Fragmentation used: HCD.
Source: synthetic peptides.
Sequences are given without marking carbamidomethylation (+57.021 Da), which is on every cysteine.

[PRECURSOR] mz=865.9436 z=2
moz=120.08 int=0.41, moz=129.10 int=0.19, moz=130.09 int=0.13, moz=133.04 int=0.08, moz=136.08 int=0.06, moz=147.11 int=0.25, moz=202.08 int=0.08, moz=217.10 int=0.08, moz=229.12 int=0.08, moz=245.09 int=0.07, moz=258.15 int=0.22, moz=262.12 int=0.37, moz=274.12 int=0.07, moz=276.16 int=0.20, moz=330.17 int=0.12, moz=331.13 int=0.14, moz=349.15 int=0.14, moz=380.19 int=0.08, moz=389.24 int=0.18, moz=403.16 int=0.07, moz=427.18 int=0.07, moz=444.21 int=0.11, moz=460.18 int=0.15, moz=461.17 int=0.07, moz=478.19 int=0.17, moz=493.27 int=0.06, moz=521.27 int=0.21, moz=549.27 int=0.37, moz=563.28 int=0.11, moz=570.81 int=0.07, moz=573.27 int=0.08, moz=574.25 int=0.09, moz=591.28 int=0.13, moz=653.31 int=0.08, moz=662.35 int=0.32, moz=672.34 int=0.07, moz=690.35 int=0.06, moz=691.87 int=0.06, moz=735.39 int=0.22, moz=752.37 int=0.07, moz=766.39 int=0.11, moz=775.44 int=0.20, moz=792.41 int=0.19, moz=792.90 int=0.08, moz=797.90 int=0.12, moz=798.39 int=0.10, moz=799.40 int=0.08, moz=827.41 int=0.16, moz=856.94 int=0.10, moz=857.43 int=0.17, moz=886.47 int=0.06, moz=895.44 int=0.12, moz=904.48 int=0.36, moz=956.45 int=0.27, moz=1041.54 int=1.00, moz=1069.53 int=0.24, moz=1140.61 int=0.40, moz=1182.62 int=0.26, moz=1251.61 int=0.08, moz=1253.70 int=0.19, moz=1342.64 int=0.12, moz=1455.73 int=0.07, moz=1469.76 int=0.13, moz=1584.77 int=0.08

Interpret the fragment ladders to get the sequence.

The precursor m/z of 865.9436 at charge 2+ translates to a neutral mass of 1729.873 Da.

The y ladder begins at 19.018 (water plus a proton) and is read from the C-terminus:
y1 147.11: +128.09 = K
y2 276.16: +129.05 = E
y3 389.24: +113.08 = L/I
y4 549.27: +160.03 = C(+57.02)
y5 662.35: +113.08 = L/I
y6 775.44: +113.09 = L/I
y7 904.48: +129.04 = E
y8 1041.54: +137.06 = H
y9 1140.61: +99.07 = V
y10 1253.70: +113.09 = L/I
y12 1469.76: +216.06 = a gap (could be D + T, or E + S, in either order)
From the final y ion to the whole peptide (MH+): 261.12 = a gap (could be F + N, in either order)

We read the b series from the N-terminus, starting from a proton (1.007):
b2 262.12: +261.11 = a gap (could be F + N, in either order)
b3 349.15: +87.03 = S
b4 478.19: +129.04 = E
b5 591.28: +113.09 = L/I
b6 690.35: +99.07 = V
b7 827.41: +137.06 = H
b8 956.45: +129.04 = E
b9 1069.53: +113.08 = L/I
b10 1182.62: +113.09 = L/I
b11 1342.64: +160.02 = C(+57.02)
b12 1455.73: +113.09 = L/I
b13 1584.77: +129.04 = E
Subtract the last b ion from the whole peptide (MH+, less water): 128.10 = K

That gives [261.11]SELVHELLCLEK; these steps do not settle the rest. L is written for L/I.

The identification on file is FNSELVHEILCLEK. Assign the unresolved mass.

FN accounts for the 261.11 gap (calc. 261.111).
The whole peptide comes to 1729.871 Da, against 1729.873 measured.

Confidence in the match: 99%
Labelled peaks:
immonium F	120.08
y1-H2O	129.10
y1-NH3	130.09
immonium C(cam)	133.04
y1	147.11
int. NS	202.08
b2-NH3	245.09
y2-H2O	258.15
b2	262.12
int. LC	274.12
y2	276.16
int. SEL	330.17
b3	349.15
int. HEI	380.19
y3	389.24
int. CLE	403.16
int. NSEL	444.21
b4-H2O	460.18
b4-NH3	461.17
b4	478.19
int. HEIL	493.27
y8++	521.27
y4	549.27
a5	563.28
y9++	570.81
b5-H2O	573.27
b5-NH3	574.25
b5	591.28
y5	662.35
b6-H2O	672.34
b6	690.35
y11++	691.87
y12++	735.39
y6	775.44
y13++	792.41
b13++	792.90
a7	799.40
b7	827.41
precursor-H2O++	856.94
precursor-NH3++	857.43
y7-H2O	886.47
y7	904.48
b8	956.45
y8	1041.54
b9	1069.53
y9	1140.61
b10	1182.62
y10	1253.70
b11	1342.64
b12	1455.73
y12	1469.76
b13	1584.77